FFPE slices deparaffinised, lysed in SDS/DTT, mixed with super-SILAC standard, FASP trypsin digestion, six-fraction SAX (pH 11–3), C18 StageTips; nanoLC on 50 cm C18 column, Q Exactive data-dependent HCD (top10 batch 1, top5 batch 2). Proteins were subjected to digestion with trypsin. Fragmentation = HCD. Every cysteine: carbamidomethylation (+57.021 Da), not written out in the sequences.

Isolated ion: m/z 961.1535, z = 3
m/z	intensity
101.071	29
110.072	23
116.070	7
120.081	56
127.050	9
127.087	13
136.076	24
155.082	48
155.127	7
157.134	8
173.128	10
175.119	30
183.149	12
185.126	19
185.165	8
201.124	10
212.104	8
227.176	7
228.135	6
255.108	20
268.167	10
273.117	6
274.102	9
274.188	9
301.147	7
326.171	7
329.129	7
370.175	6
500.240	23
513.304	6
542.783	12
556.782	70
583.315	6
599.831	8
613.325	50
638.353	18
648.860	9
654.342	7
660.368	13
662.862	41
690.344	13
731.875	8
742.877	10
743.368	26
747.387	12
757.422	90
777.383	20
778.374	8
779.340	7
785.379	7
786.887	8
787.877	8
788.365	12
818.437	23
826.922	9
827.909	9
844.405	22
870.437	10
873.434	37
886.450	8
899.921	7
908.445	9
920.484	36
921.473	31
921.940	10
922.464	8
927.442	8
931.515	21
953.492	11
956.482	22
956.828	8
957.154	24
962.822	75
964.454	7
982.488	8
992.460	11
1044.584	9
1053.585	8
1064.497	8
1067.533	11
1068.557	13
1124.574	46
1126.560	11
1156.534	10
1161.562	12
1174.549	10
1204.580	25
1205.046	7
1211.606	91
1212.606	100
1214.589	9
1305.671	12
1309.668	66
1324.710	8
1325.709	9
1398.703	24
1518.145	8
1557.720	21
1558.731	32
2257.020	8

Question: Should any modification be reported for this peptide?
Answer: Yes. The peptide carries the following: carbamylation on the N-terminus.

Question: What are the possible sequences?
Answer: [+43.0058]-TQPLQHHNLLVCSVSGFYPGSIEVR, confident, 99%

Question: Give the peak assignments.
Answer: Q immonium at 101.071, H immonium at 110.072, F immonium at 120.081, internal PG-CO at 127.087, Y immonium at 136.076, internal PG at 155.082, internal SI-CO at 173.128, y1 at 175.119, internal SI at 201.124, internal LL at 227.176, internal NL at 228.135, b2-H2O at 255.108, b2 at 273.117, y2 at 274.188, b3 at 370.175, b8++ at 500.240, b9++ at 556.782, b10++ at 613.325, b11-NH3++ at 654.342, y6 at 660.368, b11++ at 662.862, y13-H2O++ at 690.344, b12++ at 742.877, y7 at 757.422, b13-H2O++ at 777.383, b14-H2O++ at 826.922, b15-H2O++ at 870.437, y8 at 920.484, y10 at 1124.574, y11 at 1211.606, y11 iso1 at 1212.606, b11 at 1324.710, b11 iso1 at 1325.709, y14 at 1557.720, y14 iso1 at 1558.731

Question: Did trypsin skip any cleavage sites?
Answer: None present.

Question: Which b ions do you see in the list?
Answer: b2, b3, b8, b9, b10, b11 and b12.

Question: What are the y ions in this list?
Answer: y1, y2, y6, y7, y8, y10, y11 and y14.